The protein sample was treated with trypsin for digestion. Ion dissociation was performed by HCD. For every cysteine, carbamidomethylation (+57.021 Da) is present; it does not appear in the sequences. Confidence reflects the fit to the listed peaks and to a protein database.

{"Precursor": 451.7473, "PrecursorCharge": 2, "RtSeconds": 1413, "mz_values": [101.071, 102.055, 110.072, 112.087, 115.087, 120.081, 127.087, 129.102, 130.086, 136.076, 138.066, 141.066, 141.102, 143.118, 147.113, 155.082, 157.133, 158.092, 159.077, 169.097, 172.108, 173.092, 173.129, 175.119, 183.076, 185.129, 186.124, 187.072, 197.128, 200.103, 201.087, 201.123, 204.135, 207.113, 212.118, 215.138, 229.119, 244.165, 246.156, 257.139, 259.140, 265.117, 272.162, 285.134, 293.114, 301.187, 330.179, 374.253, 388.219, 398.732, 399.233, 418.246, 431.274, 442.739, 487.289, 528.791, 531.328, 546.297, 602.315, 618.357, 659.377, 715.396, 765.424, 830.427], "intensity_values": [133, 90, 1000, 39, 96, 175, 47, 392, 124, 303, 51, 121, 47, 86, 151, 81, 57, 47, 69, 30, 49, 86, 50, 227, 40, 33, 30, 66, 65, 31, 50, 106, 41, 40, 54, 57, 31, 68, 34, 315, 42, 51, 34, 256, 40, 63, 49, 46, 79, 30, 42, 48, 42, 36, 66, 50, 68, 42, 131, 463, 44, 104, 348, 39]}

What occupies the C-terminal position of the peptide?
Arginine (R)

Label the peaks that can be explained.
{"y1": 175.119, "y4": 418.246, "y5": 531.328, "y6": 618.357, "y7": 765.424, "b2": 285.134, "y1-NH3": 158.092, "y2-NH3": 259.140, "y3-NH3": 330.179, "a2": 257.139, "p-H2O 2+": 442.739, "AT-H2O internal": 155.082, "LA-CO internal": 157.133, "AT internal": 173.092, "SL-CO internal": 173.129, "LA internal": 185.129, "SL internal": 201.123, "SLA internal": 272.162, "immonium H": 110.072, "immonium R-NH3": 112.087, "immonium F": 120.081}

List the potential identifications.
HFSLAATR (very high)

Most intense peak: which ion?
The peak at m/z 110.072 belongs to immonium H, i.e. the immonium ion of histidine.